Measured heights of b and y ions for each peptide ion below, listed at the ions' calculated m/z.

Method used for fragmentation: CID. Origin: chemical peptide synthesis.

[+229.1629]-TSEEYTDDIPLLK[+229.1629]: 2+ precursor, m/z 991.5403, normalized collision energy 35
331.22 3 b1
376.28 54 y1
418.25 2 b2
489.36 13 y2
547.29 12 b3
572.34 2 y8++
602.44 4 y3
653.88 1 y9++
676.34 22 b4
699.50 70 y4
782.92 1 y11++
812.58 61 y5
826.44 3 y12++
839.40 15 b5
927.61 58 y6
940.45 14 b6
1042.63 11 y7
1055.47 41 b7
1143.68 11 y8
1170.50 100 b8
1283.58 45 b9
1306.75 18 y9
1380.64 3 b10
1435.79 6 y10
1493.72 6 b11
1564.83 1 y11
1606.80 23 b12
1651.86 4 y12

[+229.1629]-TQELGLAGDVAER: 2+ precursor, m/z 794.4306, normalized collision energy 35
304.16 2 y2
331.22 7 b1
375.20 3 y3
415.72 2 y8++
459.28 11 b2
474.27 92 y4
588.32 41 b3
589.29 10 y5
629.33 1 y12++
646.32 10 y6
701.40 25 b4
717.35 17 y7
758.42 27 b5
830.44 7 y8
871.51 29 b6
887.46 34 y9
942.55 21 b7
999.57 5 b8
1000.54 36 y10
1114.59 100 b9
1129.58 12 y11
1213.66 11 b10
1257.64 11 y12
1284.70 8 b11
1413.74 19 b12

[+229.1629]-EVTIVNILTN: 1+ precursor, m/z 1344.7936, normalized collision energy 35
458.28 6 b2
460.28 1 y4
559.33 13 b3
672.41 22 b4
673.39 2 y6
771.48 39 b5
885.52 59 b6
998.61 100 b7
1111.69 86 b8
1212.74 56 b9

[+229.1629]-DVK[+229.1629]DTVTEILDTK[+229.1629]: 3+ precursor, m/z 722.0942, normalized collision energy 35
345.20 2 b1
376.28 100 y1
401.27 1 b3++
409.76 1 y5++
444.27 2 b2
458.78 26 b4++
474.28 1 y6++
477.32 26 y2
509.30 6 b5++
558.84 8 b6++
574.34 3 y8++
592.35 16 y3
609.36 7 b7++
624.87 1 y9++
673.88 36 b8++
682.38 2 y10++
705.43 21 y4
730.42 14 b9++
786.97 20 b10++
818.52 7 y5
844.48 37 b11++
895.00 5 b12++
910.54 5 y12++
916.55 1 b4
947.56 3 y6
1048.61 5 y7
1248.72 5 y9

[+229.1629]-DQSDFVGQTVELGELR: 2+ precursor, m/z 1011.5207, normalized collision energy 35
288.20 7 y2
345.20 20 b1
417.25 1 y3
473.26 15 b2
474.27 8 y4
560.29 9 b3
587.35 24 y5
600.83 2 y11++
674.37 7 y12++
675.31 100 b4
716.39 12 y6
731.88 3 y13++
815.46 11 y7
822.38 35 b5
839.43 5 y15++
916.51 12 y8
921.45 39 b6
978.47 12 b7
1044.57 4 y9
1101.59 48 y10
1106.53 22 b8
1200.66 19 y11
1207.58 9 b9
1306.65 5 b10
1347.73 89 y12
1435.69 25 b11
1462.75 6 y13
1548.77 5 b12
1549.79 16 y14
1605.80 2 b13
1677.84 8 y15
1734.84 10 b14
1847.92 10 b15